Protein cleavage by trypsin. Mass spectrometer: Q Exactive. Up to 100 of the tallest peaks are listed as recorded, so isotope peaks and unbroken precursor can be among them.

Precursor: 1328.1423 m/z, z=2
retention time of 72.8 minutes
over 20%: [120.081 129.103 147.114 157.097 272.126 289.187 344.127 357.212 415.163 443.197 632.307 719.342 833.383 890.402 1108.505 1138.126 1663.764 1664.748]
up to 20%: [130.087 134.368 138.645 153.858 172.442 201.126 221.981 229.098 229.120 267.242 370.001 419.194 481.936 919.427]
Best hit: GVDLMNSFKPDMVIAFGGGSPMDAAK
Assignment confidence: high, 90%
Elemental formula: C116H183N29O36S3; Precursor mass error: +5.9 ppm; Share of listed intensity explained: 79%; Bonds covered: 10 of 25
Explained peaks: 120.081 [F immonium], 129.103 [a2], 130.087 [y1-NH3], 147.114 [y1], 157.097 [b2], 201.126 [y2-NH3], 229.098 [internal-PM], 229.120 [internal-DL], 272.126 [b3], 289.187 [y3], 344.127 [internal-PDM], 415.163 [internal-PMDA], 443.197 [internal-PDMV], 632.307 [y6], 719.342 [y7], 833.383 [y9], 890.402 [y10], 1108.505 [y12], 1663.764 [y17]